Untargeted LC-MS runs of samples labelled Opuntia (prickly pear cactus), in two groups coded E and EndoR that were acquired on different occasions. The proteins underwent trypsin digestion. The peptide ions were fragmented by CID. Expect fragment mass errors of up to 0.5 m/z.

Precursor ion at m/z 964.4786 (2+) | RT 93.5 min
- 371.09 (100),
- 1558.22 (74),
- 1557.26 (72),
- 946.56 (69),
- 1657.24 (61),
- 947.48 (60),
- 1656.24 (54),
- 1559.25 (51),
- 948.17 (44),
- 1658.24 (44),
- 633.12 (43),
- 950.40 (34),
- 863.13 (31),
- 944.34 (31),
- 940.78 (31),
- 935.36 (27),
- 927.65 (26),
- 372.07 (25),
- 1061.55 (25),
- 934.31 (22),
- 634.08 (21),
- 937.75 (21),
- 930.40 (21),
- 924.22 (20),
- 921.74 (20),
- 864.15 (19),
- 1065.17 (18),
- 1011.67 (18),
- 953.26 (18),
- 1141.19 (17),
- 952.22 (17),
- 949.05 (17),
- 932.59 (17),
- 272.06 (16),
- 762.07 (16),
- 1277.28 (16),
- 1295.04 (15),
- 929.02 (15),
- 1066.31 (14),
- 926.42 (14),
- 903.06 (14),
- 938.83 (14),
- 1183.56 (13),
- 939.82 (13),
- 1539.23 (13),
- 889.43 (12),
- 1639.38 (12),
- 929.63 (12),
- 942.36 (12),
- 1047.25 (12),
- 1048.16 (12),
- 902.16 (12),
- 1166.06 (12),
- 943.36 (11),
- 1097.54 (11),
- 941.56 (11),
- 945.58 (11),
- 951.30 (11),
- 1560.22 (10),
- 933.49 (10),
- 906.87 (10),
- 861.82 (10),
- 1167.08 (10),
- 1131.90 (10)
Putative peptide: DWLSSYEALTEYVVPR
Confidence: very high, 99%
Modified residues: none
Elemental formula: C89H130N20O28
Theoretical neutral mass: 1926.9363 Da
Mass error: +3.3 ppm
Share of listed intensity explained: 34%
Backbone bonds with an ion: 7 of 15
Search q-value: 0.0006
Marked peaks: {"272.06": "y(2)", "371.09": "y(3)", "372.07": "y(3) 13C", "633.12": "y(5)", "634.08": "y(5) 13C", "762.07": "y(6)", "863.13": "y(7) or b(7)-H2O", "906.87": "y(15)++", "924.22": "a(8)", "934.31": "b(8)-H2O", "952.22": "b(8)", "1047.25": "y(9) or b(9)-H2O", "1065.17": "b(9)", "1066.31": "b(9) 13C", "1277.28": "b(11)-H2O", "1557.26": "b(13)", "1558.22": "b(13) 13C"}